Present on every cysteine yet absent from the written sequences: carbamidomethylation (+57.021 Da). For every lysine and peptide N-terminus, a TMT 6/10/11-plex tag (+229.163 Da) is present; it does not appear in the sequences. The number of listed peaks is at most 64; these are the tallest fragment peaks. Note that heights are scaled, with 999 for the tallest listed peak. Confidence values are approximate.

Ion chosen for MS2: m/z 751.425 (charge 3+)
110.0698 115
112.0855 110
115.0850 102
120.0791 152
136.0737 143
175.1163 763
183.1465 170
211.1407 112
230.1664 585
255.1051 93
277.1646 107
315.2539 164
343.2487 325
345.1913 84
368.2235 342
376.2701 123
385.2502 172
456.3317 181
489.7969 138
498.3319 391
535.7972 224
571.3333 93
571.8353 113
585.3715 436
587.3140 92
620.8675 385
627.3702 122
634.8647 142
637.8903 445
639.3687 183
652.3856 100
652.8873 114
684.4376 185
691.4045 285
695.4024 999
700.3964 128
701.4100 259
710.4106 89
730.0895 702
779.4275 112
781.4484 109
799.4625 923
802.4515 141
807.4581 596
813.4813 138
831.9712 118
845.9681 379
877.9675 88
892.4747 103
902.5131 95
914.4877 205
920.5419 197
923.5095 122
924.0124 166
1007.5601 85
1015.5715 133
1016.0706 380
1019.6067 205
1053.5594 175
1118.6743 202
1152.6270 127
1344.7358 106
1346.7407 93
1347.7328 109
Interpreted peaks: R-NH3 immonium at 112.0855, y1 at 175.1163, tag ion at 230.1664, a1 at 315.2539, b1 at 343.2487, y3-NH3 at 368.2235, y3 at 385.2502, b2 at 456.3317, y4 at 498.3319, b7^2 at 535.7972, b3 at 585.3715, y5 at 627.3702, b9^2 at 634.8647, b4 at 684.4376, b10^2 at 691.4045, y6-CH4SO at 710.4106, parent-CH4SO^3 at 730.0895, b5-H2O at 781.4484, b5 at 799.4625, y7-CH4SO at 807.4581, b13^2 at 877.9675, b6 at 914.4877, y8-CH4SO at 920.5419, y9-CH4SO at 1019.6067, b7-NH3 at 1053.5594, y10-CH4SO at 1118.6743, b8-NH3 at 1152.6270
Sequence: LLEVDN[+0.9840]RVVLPM[+15.9949]ELPIR [0.98]
Modifications: deamidation on N6 and oxidation on M12 | Formula: C98[13C]4H175N24[15N]O29S | Monoisotopic mass: 2251.2813 Da | Bond coverage: 13 of 16 | Observed mass: 2251.253 Da | Order not fixed by the main ion series: P11-M12, P15-I16

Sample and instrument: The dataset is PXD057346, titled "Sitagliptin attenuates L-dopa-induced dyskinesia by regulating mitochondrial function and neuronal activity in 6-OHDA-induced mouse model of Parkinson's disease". Biological source: Mus musculus. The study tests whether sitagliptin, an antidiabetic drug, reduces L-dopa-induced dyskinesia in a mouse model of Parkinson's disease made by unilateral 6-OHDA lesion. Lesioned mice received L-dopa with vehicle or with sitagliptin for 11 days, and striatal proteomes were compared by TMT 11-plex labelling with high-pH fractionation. Experimental condition: run type: fraction series; material: striatum; mixed conditions: vehicle + L-dopa and sitagliptin + L-dopa; fraction: fraction 09. Proteolysis: trypsin. The mass spectrometer used was Orbitrap Exploris 240, with HCD as the fragmentation method.